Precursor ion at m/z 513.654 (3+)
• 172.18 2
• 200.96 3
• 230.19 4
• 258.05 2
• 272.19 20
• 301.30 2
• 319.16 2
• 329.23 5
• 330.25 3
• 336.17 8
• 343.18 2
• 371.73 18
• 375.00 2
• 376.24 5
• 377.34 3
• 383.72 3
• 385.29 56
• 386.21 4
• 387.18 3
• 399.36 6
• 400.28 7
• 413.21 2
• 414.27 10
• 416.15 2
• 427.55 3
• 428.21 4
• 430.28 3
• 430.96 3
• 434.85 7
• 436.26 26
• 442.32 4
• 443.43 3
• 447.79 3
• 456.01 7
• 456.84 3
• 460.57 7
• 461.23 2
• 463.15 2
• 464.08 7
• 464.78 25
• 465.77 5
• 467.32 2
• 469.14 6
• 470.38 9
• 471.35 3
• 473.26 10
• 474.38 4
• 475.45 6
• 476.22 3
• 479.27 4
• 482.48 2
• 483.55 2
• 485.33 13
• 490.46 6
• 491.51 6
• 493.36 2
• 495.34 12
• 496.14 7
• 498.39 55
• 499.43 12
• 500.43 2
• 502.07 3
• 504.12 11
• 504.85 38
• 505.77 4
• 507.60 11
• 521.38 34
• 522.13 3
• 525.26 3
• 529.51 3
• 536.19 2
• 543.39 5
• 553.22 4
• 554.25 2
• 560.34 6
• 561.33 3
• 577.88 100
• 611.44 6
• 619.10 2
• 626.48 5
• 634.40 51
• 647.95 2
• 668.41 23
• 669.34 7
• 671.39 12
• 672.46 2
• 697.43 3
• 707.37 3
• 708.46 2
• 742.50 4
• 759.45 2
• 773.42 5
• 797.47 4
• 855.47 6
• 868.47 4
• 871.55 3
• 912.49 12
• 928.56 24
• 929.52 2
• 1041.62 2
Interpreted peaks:
272.19: y2
385.29: y3
498.39: y4
611.44: y5
668.41: y6
797.47: y7
868.47: y8
430.28: b2
543.39: b3
671.39: b4
742.50: b5
371.73: b5++
871.55: b6
436.26: b6++
928.56: b7
464.78: b7++
1041.62: b8
521.38: b8++
577.88: b9++
634.40: b10++
507.60: prec-H2O+++
386.21: y3 isotope
499.43: y4 isotope
669.34: y6 isotope
672.46: b4 isotope
929.52: b7 isotope
Potential peptides:
* [+229.1629]-SILQAEGILLPR (0.99)
Intensity explained: 59%; Bond coverage: 9 of 11; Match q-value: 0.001; Organism: Homo sapiens; Observed mass: 1537.940 Da; Cleavage: one end was not made by the enzyme

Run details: The sample analysed here came from Homo sapiens. Sample conditions: fraction: 18. Digest: trypsin. Spectra were recorded on Orbitrap Fusion Lumos using CID fragmentation. Fragment m/z values are accurate only to about 0.5.